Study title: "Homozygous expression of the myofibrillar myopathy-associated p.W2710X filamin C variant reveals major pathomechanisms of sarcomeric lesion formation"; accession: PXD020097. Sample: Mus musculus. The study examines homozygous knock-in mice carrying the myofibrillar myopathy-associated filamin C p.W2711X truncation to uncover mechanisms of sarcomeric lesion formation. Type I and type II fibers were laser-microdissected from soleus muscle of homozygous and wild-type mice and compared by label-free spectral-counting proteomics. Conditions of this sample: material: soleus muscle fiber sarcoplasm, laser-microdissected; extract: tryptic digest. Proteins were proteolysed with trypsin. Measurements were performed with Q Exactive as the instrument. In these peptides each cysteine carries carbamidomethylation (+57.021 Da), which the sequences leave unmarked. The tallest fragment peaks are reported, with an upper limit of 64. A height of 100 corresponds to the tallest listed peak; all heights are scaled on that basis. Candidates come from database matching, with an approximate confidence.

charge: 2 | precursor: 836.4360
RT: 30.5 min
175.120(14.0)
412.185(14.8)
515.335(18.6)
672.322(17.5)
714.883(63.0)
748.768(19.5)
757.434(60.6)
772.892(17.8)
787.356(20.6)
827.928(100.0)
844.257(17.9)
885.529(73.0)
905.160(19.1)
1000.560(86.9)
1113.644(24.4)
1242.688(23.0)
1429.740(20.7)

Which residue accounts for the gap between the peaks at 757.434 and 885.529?
Observed difference: 128.095. Matching residue: lysine (K). Residue mass: 128.095.

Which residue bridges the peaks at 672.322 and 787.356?
A difference of 115.034 is observed; it matches aspartate (D), residue mass 115.027.

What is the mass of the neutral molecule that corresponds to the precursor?
1670.857 Da, the result of (m/z minus 1.00728) times 2.

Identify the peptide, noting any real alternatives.
KDGEEIDKNQINIR [0.99]

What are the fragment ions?
175.120 [y1] | 515.335 [y4] | 757.434 [y6] | 885.529 [y7] | 1000.560 [y8] | 1113.644 [y9] | 1242.688 [y10] | 714.883 [y12²⁺] | 672.322 [b6] | 787.356 [b7] | 412.185 [b4-H2O] | 827.928 [p-NH3²⁺]

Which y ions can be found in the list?
y1, y4, y6, y7, y8, y9, y10 and y12.

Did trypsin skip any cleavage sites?
Missed cleavages: 2; C-terminal to K1 and K8.